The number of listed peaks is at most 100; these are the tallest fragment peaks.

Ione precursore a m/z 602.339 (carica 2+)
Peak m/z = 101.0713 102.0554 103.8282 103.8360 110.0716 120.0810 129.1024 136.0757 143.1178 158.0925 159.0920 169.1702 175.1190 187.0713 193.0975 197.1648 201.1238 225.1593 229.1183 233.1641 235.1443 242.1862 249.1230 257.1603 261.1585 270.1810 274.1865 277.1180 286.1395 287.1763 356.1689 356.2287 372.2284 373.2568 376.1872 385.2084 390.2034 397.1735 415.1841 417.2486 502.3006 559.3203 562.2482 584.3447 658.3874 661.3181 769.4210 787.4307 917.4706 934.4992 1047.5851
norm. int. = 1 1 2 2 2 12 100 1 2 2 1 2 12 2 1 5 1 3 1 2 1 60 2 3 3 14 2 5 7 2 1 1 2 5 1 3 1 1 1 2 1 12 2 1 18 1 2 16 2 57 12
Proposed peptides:
1. [Carbamidomethyl]-VLFEVGEVVR [probable, 85%]
Modified residues: carbamidomethylation on the N-terminus | Share of listed intensity explained: 91% | Bond coverage: 9 of 9
Fragment annotation: a_1 (129.1024); a_2 (242.1862); y_8 (934.4992); y_6 (658.3874); y_7 (787.4307); b_2 (270.1810); Imm-F (120.0810); y_1 (175.1190); y_9 (1047.5851); y_5 (559.3203); EVG internal (286.1395); FE internal (277.1180); y_3 (373.2568); y_2-NH3 (257.1603); LF internal (261.1585); VGEV internal (385.2084); FE-CO internal (249.1230); y_1-NH3 (158.0925); y_7-H2O (769.4210); GE internal (187.0713); y_2 (274.1865); b_3 (417.2486); LF-CO internal (233.1641); y_8-NH3 (917.4706); EV internal (229.1183); y_3-NH3 (356.2287); EVGE internal (415.1841); FEV internal (376.1872); EV-CO internal (201.1238); Imm-E (102.0554); LFE internal (390.2034); y_4 (502.3006)

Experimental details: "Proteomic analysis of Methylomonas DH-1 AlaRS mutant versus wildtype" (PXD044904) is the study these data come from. Biological source: Methylomonas sp. The study asks why a single-point mutation (L219M) in alanyl-tRNA synthetase raises lactate tolerance in the methanotroph Methylomonas sp. DH-1. Whole-cell proteomes of strains carrying wild-type AlaRS or AlaRS L219M were compared under normal growth and lactate stress. Cell lysate proteins (100 µg) in TEAB reduced with DTT, alkylated with IAA, trypsin-digested, desalted on Oasis HLB; nanoLC on PepMap C18 50 cm, 130 min gradient; Q Exactive Plus positive mode, data-dependent top 12. Sample conditions: strain: DH-1; material: cells; medium: nitrate mineral salts medium with 20% methane. The proteins had been digested by trypsin. The measurements used Q Exactive Plus as the mass spectrometer and HCD for fragmentation.